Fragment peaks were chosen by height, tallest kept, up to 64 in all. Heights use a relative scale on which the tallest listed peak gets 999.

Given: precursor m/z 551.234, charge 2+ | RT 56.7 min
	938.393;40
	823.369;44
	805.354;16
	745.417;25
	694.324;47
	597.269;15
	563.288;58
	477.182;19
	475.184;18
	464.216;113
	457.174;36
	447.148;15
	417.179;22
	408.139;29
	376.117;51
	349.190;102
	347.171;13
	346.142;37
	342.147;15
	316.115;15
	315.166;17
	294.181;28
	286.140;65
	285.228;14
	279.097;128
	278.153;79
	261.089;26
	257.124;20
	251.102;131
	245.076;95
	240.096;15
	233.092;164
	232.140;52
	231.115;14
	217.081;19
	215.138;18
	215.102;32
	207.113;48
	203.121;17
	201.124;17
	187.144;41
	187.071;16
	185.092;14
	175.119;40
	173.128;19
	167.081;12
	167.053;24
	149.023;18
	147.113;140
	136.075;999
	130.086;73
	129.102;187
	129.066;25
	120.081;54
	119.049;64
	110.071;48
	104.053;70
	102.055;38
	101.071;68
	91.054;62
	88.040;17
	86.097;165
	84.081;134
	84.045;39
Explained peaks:
- immonium Y, 136.075
- y(1)-H2O, 129.102
- y(1), 147.113
- immonium K-NH3, 84.081
- a(2), 251.102
- b(2), 279.097
- y(4), 464.216
- y(3), 349.190
- DE internal, 245.076
- y(2), 278.153
- y(1)-NH3, 130.086
- immonium M, 104.053
- VDA internal, 286.140
- y(5), 563.288
- DEM internal, 376.117
- y(6), 694.324
- y(7), 823.369
- y(8), 938.393
- immonium E-H2O, 84.045
- immonium E, 102.055
- MVD internal, 346.142
- VD internal, 215.102
- b(3), 408.139
- b(2)-H2O, 261.089
- MVDA internal, 417.179
- DE-CO internal, 217.081
- DEMV internal, 475.184
- MV-CO internal, 203.121
- immonium D, 88.040
- y(7)-H2O, 805.354
- DA internal, 187.071
- MV internal, 231.115
Possible sequences:
1) YDEMVDAMK, 99%
Theoretical neutral mass: 1100.4518 Da; Explained intensity: 71%; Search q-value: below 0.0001; Neutral mass: 1100.453 Da

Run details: The sample originates from Schistosoma mansoni. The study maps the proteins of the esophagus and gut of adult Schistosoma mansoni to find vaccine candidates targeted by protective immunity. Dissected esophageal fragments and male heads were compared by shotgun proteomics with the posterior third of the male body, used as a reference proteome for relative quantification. Conditions of this sample: material: male head; time: adult, 45 days after mouse infection; sex: male. The digest was prepared with trypsin.